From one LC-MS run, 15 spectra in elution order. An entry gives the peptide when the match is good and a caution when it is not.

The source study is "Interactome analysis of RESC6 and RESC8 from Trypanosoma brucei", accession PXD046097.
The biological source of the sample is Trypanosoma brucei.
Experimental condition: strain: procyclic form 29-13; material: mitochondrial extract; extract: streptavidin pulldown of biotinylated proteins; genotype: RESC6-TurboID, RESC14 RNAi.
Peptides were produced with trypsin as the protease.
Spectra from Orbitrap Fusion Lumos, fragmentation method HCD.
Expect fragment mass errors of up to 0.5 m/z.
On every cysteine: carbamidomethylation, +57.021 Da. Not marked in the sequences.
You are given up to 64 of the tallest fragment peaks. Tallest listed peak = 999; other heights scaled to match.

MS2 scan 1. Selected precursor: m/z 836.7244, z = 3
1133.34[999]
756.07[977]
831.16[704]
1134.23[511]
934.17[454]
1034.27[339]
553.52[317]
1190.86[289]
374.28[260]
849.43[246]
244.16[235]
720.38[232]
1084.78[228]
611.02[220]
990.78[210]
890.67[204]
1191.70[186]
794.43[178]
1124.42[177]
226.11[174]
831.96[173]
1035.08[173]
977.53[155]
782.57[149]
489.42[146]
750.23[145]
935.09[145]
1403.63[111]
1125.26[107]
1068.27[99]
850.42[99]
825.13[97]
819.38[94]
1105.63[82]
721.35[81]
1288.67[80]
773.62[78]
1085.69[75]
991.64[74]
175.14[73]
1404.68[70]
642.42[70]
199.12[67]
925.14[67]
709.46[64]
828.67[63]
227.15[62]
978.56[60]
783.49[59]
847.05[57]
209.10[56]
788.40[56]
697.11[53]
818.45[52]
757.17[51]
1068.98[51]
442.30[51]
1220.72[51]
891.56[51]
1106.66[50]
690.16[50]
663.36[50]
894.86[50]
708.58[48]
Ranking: not identified

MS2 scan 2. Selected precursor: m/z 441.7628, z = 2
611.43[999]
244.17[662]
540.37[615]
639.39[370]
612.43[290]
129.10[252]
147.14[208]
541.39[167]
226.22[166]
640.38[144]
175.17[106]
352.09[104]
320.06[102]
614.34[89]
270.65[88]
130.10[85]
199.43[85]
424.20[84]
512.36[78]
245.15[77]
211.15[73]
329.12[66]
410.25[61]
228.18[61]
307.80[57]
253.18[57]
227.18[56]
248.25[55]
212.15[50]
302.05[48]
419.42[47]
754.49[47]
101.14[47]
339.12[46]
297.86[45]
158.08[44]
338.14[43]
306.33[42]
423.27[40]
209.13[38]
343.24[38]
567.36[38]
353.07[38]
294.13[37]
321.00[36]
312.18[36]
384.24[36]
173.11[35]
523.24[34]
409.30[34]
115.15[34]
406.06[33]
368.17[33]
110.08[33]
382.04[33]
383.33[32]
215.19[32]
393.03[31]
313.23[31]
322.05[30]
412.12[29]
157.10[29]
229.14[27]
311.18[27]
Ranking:
#1 ARTPNVPK (prob. 98%)
Molecular formula: C38H67N13O11
Organism: Trypanosoma brucei
Fragment matches:
611.43[999] a6
244.17[662] y2
540.37[615] b5
639.39[370] b6
612.43[290] ?
129.10[252] y1-H2O
147.14[208] y1
541.39[167] b5 M+1
226.22[166] y2-H2O
640.38[144] b6 M+1
175.17[106] ?
352.09[104] ?
320.06[102] ?
614.34[89] ?
270.65[88] b5^2
130.10[85] ?
199.43[85] ?
424.20[84] ?
512.36[78] a5
245.15[77] ?
211.15[73] b2-NH3
329.12[66] ?
410.25[61] ?
228.18[61] b2
307.80[57] ?
253.18[57] ?
227.18[56] ?
248.25[55] ?
212.15[50] ?
302.05[48] ?
419.42[47] ?
754.49[47] ?
101.14[47] ?
339.12[46] ?
297.86[45] ?
158.08[44] ?
338.14[43] ?
306.33[42] ?
423.27[40] ?
209.13[38] ?
343.24[38] y3
567.36[38] ?
353.07[38] ?
294.13[37] ?
321.00[36] ?
312.18[36] b3-NH3
384.24[36] ?
173.11[35] ?
523.24[34] b5-NH3
409.30[34] b4-NH3
115.15[34] ?
406.06[33] ?
368.17[33] ?
110.08[33] ?
382.04[33] ?
383.33[32] ?
215.19[32] ?
393.03[31] ?
313.23[31] ?
322.05[30] ?
412.12[29] ?
157.10[29] ?
229.14[27] ?
311.18[27] b3-H2O

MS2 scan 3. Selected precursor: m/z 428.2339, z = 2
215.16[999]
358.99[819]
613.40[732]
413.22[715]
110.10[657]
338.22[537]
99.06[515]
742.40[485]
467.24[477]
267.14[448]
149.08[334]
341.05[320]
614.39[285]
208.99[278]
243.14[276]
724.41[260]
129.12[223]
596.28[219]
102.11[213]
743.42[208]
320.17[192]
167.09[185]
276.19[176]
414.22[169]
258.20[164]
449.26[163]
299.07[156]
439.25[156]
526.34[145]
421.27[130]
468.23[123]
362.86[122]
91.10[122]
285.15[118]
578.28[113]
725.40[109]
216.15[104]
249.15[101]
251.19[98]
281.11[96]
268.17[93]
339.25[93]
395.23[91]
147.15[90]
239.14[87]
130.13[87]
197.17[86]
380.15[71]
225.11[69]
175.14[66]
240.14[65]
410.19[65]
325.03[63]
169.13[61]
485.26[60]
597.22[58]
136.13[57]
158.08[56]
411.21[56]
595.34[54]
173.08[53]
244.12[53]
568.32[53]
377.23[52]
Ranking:
#1 LESLHEK (prob. 98%)
Molecular formula: C37H62N10O13
Organism: Trypanosoma brucei
Fragment matches:
215.16[999] a2
358.99[819] ?
613.40[732] y5
413.22[715] y3
110.10[657] imm H
338.22[537] ?
99.06[515] ?
742.40[485] y6
467.24[477] ?
267.14[448] ?
149.08[334] ?
341.05[320] ?
614.39[285] y5 M+1
208.99[278] ?
243.14[276] b2
724.41[260] y6-H2O
129.12[223] y1-H2O
596.28[219] y5-NH3
102.11[213] ?
743.42[208] y6 M+1
320.17[192] ?
167.09[185] ?
276.19[176] y2
414.22[169] y3 M+1
258.20[164] y2-H2O
449.26[163] ?
299.07[156] ?
439.25[156] ?
526.34[145] y4
421.27[130] ?
468.23[123] ?
362.86[122] ?
91.10[122] ?
285.15[118] ?
578.28[113] ?
725.40[109] ?
216.15[104] ?
249.15[101] ?
251.19[98] ?
281.11[96] ?
268.17[93] ?
339.25[93] ?
395.23[91] y3-H2O
147.15[90] y1
239.14[87] ?
130.13[87] ?
197.17[86] ?
380.15[71] ?
225.11[69] b2-H2O
175.14[66] ?
240.14[65] ?
410.19[65] ?
325.03[63] ?
169.13[61] ?
485.26[60] ?
597.22[58] y5-NH3 M+1
136.13[57] ?
158.08[56] ?
411.21[56] ?
595.34[54] y5-H2O
173.08[53] ?
244.12[53] ?
568.32[53] ?
377.23[52] ?

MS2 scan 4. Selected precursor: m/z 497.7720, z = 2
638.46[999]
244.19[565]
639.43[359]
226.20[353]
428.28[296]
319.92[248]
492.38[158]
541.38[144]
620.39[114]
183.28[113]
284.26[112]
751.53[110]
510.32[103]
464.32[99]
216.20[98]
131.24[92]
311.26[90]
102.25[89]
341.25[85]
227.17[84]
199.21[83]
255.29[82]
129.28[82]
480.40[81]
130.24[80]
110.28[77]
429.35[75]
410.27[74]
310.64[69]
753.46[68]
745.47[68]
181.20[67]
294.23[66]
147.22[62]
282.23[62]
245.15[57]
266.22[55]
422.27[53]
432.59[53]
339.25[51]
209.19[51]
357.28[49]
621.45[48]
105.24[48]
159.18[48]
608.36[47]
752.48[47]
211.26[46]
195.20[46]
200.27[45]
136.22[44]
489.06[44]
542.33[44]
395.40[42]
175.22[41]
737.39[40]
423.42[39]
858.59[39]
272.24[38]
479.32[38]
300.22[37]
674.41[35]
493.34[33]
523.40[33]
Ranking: unknown

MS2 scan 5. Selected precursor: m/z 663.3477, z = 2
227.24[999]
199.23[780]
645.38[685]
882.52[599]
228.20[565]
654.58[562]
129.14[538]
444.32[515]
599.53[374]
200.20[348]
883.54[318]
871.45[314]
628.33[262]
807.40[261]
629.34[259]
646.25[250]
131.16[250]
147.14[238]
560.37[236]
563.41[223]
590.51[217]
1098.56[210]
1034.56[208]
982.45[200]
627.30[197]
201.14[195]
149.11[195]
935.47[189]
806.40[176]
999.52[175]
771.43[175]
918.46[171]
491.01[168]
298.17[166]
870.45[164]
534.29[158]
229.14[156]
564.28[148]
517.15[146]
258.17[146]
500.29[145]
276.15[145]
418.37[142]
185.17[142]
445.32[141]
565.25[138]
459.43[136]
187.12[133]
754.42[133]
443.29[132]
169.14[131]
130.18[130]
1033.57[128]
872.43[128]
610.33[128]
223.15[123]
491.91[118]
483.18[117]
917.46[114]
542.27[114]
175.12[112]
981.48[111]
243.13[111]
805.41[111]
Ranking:
#1 SREFFSKPAEK (prob. 85%)
Molecular formula: C60H92N16O18
Organism: Trypanosoma brucei
Fragment matches:
227.24[999] b2-NH3
199.23[780] ?
645.38[685] ?
882.52[599] b7
228.20[565] ?
654.58[562] precursor-H2O^2
129.14[538] y1-H2O
444.32[515] y4
599.53[374] ?
200.20[348] ?
883.54[318] b7 M+1
871.45[314] ?
628.33[262] ?
807.40[261] ?
629.34[259] ?
646.25[250] ?
131.16[250] ?
147.14[238] y1
560.37[236] ?
563.41[223] ?
590.51[217] ?
1098.56[210] ?
1034.56[208] ?
982.45[200] ?
627.30[197] ?
201.14[195] ?
149.11[195] ?
935.47[189] ?
806.40[176] y7
999.52[175] ?
771.43[175] ?
918.46[171] ?
491.01[168] ?
298.17[166] ?
870.45[164] ?
534.29[158] ?
229.14[156] ?
564.28[148] ?
517.15[146] ?
258.17[146] y2-H2O
500.29[145] ?
276.15[145] y2
418.37[142] ?
185.17[142] ?
445.32[141] y4 M+1
565.25[138] ?
459.43[136] ?
187.12[133] ?
754.42[133] b6
443.29[132] ?
169.14[131] ?
130.18[130] ?
1033.57[128] b9-NH3
872.43[128] ?
610.33[128] ?
223.15[123] ?
491.91[118] ?
483.18[117] ?
917.46[114] ?
542.27[114] ?
175.12[112] ?
981.48[111] ?
243.13[111] ?
805.41[111] ?

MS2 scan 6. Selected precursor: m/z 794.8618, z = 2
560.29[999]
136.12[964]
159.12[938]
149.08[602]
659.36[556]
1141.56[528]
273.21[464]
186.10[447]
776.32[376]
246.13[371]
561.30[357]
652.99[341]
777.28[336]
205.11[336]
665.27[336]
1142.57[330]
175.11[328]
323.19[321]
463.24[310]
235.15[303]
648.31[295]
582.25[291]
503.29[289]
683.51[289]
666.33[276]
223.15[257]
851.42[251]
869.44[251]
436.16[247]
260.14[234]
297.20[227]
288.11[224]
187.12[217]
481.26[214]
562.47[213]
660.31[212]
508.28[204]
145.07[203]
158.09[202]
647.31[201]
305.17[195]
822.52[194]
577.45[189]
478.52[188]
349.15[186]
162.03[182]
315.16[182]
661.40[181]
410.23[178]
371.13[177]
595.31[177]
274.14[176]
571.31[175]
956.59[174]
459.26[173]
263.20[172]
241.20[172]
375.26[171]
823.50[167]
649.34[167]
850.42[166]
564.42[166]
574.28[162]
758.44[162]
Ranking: unassigned

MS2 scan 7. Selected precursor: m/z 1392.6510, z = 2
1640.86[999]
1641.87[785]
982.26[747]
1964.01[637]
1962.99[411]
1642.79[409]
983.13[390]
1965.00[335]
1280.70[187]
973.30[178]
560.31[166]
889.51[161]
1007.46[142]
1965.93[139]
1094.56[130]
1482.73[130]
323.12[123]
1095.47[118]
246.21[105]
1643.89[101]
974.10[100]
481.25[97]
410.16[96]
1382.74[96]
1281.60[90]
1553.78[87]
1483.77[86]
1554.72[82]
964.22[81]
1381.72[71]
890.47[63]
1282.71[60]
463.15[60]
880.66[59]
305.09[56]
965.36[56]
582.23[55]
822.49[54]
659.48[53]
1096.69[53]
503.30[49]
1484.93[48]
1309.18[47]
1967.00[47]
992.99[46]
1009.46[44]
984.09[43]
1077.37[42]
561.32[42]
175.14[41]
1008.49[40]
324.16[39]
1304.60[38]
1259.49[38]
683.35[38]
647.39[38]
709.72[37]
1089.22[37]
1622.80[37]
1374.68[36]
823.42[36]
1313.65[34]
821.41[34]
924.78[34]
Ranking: no peptide assigned

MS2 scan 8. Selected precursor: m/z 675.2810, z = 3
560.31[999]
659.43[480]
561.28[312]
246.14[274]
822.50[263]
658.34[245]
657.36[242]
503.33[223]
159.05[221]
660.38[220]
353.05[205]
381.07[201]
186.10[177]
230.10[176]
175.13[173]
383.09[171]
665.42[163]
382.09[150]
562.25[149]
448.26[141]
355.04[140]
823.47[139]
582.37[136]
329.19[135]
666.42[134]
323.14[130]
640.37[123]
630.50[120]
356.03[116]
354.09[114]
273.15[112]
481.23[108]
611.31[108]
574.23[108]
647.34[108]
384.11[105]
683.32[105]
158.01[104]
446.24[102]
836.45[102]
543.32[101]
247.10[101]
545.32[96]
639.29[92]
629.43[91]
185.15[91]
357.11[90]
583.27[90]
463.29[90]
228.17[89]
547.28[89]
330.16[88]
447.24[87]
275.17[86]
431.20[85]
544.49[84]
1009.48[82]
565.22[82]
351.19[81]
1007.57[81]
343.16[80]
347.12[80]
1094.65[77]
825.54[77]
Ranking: no reliable match

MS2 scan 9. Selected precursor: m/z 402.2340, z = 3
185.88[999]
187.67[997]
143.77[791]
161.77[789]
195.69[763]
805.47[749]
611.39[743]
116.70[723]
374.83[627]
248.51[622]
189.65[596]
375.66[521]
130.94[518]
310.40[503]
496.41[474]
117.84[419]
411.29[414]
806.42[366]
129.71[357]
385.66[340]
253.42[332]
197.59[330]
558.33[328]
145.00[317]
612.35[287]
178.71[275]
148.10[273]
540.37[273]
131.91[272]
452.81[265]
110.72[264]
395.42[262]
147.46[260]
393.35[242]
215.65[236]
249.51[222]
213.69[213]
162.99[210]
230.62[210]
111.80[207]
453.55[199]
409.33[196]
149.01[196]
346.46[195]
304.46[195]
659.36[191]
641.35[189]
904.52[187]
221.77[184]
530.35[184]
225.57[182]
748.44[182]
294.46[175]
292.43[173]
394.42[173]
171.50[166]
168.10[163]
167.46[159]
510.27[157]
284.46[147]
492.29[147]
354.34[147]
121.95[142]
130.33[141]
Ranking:
#1 KGNVGKELGFR (prob. 45%)
Fragment matches:
185.88[999] ?
187.67[997] ?
143.77[791] ?
161.77[789] y2^2
195.69[763] b6^3
805.47[749] ?
611.39[743] ?
116.70[723] ?
374.83[627] ?
248.51[622] ?
189.65[596] ?
375.66[521] ?
130.94[518] ?
310.40[503] ?
496.41[474] ?
117.84[419] ?
411.29[414] ?
806.42[366] ?
129.71[357] ?
385.66[340] ?
253.42[332] ?
197.59[330] ?
558.33[328] ?
145.00[317] ?
612.35[287] ?
178.71[275] ?
148.10[273] ?
540.37[273] ?
131.91[272] ?
452.81[265] ?
110.72[264] ?
395.42[262] ?
147.46[260] ?
393.35[242] ?
215.65[236] ?
249.51[222] ?
213.69[213] ?
162.99[210] ?
230.62[210] ?
111.80[207] ?
453.55[199] y8^2
409.33[196] ?
149.01[196] ?
346.46[195] ?
304.46[195] ?
659.36[191] ?
641.35[189] ?
904.52[187] ?
221.77[184] ?
530.35[184] ?
225.57[182] ?
748.44[182] ?
294.46[175] ?
292.43[173] ?
394.42[173] ?
171.50[166] ?
168.10[163] b2-H2O
167.46[159] ?
510.27[157] y9^2
284.46[147] ?
492.29[147] y4
354.34[147] ?
121.95[142] ?
130.33[141] ?

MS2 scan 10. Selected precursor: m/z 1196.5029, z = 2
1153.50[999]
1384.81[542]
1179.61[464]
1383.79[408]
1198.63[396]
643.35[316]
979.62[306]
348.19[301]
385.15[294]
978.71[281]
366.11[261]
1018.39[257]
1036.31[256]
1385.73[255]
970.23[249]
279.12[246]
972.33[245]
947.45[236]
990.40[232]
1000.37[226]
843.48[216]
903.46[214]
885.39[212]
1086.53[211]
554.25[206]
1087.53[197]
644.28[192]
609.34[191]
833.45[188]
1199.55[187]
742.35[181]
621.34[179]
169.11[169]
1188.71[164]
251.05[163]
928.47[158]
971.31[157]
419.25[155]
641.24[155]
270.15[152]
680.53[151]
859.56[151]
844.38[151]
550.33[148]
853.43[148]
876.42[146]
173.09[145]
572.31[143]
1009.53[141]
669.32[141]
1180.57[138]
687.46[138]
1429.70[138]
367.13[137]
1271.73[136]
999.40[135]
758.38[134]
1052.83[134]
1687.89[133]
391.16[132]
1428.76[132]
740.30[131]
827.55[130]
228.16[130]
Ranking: not identified

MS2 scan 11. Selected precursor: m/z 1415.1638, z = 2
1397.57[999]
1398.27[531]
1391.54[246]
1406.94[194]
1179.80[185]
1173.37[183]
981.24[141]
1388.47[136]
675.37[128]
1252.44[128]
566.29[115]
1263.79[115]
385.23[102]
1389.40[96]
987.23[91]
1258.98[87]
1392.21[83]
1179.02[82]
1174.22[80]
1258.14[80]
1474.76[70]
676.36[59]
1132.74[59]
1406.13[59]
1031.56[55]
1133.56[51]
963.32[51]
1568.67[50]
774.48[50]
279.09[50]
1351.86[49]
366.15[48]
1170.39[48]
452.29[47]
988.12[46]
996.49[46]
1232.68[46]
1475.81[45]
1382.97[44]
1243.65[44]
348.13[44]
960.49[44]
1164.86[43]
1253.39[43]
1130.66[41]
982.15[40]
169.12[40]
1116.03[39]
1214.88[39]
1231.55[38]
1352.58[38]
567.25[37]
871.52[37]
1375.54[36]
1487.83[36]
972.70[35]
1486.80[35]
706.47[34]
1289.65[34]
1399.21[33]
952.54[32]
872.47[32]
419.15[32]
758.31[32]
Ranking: none found

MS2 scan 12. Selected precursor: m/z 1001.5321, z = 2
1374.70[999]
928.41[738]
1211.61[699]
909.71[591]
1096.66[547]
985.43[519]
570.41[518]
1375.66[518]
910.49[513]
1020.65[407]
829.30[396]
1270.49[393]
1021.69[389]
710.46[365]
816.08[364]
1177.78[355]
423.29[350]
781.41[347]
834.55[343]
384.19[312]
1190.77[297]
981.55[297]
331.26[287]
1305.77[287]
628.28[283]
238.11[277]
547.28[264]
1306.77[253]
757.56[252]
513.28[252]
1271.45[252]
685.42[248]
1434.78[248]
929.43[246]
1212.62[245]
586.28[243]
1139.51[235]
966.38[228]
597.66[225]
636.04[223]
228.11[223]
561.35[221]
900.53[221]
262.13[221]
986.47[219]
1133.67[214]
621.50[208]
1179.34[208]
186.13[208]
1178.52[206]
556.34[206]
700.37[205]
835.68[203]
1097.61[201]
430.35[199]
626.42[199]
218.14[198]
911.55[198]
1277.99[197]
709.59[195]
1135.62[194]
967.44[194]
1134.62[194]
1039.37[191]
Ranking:
#1 ALPSAQEDGISVGEAFVLAK (prob. 99%)
Molecular formula: C89H144N22O30
Organism: Trypanosoma brucei
Fragment matches:
1374.70[999] ?
928.41[738] ?
1211.61[699] ?
909.71[591] y18^2
1096.66[547] ?
985.43[519] ?
570.41[518] ?
1375.66[518] ?
910.49[513] ?
1020.65[407] y10
829.30[396] ?
1270.49[393] ?
1021.69[389] ?
710.46[365] ?
816.08[364] ?
1177.78[355] ?
423.29[350] ?
781.41[347] ?
834.55[343] y8
384.19[312] ?
1190.77[297] y12
981.55[297] ?
331.26[287] y3
1305.77[287] y13
628.28[283] ?
238.11[277] ?
547.28[264] ?
1306.77[253] y13 M+1
757.56[252] ?
513.28[252] ?
1271.45[252] ?
685.42[248] ?
1434.78[248] y14
929.43[246] ?
1212.62[245] ?
586.28[243] ?
1139.51[235] ?
966.38[228] ?
597.66[225] ?
636.04[223] ?
228.11[223] ?
561.35[221] ?
900.53[221] y18-H2O^2
262.13[221] ?
986.47[219] ?
1133.67[214] y11
621.50[208] ?
1179.34[208] ?
186.13[208] ?
1178.52[206] ?
556.34[206] ?
700.37[205] ?
835.68[203] y8 M+1
1097.61[201] ?
430.35[199] y4
626.42[199] ?
218.14[198] y2
911.55[198] ?
1277.99[197] ?
709.59[195] ?
1135.62[194] ?
967.44[194] ?
1134.62[194] y11 M+1
1039.37[191] ?

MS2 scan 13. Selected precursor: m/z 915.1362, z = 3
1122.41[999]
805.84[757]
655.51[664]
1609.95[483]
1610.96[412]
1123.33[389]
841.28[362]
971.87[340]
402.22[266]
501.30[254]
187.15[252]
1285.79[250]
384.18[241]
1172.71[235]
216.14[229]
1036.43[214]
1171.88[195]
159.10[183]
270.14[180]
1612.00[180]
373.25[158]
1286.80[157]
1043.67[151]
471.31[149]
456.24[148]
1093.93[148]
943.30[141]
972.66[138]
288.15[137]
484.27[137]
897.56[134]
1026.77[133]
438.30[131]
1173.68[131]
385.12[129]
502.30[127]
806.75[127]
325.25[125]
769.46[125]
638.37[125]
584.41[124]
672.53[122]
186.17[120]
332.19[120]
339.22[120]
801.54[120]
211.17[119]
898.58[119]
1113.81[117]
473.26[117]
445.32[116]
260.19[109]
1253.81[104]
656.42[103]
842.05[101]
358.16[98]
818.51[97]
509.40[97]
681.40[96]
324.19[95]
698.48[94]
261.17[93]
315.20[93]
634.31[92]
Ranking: unknown

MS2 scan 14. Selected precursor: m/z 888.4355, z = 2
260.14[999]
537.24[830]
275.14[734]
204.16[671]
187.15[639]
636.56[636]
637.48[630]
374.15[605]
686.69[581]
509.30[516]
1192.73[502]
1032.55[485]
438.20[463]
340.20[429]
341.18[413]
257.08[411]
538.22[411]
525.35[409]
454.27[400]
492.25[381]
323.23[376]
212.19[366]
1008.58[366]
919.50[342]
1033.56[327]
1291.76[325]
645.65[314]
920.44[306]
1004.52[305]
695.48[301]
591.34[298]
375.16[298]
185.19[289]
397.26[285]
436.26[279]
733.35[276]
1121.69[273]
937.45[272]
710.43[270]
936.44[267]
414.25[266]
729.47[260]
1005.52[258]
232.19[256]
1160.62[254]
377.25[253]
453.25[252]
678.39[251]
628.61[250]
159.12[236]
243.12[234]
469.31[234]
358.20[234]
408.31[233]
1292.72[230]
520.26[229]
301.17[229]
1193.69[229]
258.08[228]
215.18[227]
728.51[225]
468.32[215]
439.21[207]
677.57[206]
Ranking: no confident match

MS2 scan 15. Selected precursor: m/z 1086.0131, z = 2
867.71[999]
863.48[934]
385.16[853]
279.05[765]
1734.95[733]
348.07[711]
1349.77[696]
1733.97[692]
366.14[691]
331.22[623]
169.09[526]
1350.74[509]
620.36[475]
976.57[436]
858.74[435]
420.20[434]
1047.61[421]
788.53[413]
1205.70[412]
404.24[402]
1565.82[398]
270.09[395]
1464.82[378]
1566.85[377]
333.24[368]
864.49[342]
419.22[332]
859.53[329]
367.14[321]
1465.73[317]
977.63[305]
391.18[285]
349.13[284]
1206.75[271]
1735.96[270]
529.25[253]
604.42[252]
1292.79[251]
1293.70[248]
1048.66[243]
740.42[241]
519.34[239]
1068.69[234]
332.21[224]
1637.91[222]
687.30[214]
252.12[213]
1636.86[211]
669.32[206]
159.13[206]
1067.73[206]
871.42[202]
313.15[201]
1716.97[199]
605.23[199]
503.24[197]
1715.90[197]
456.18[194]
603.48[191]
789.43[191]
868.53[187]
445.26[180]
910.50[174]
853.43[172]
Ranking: no confident match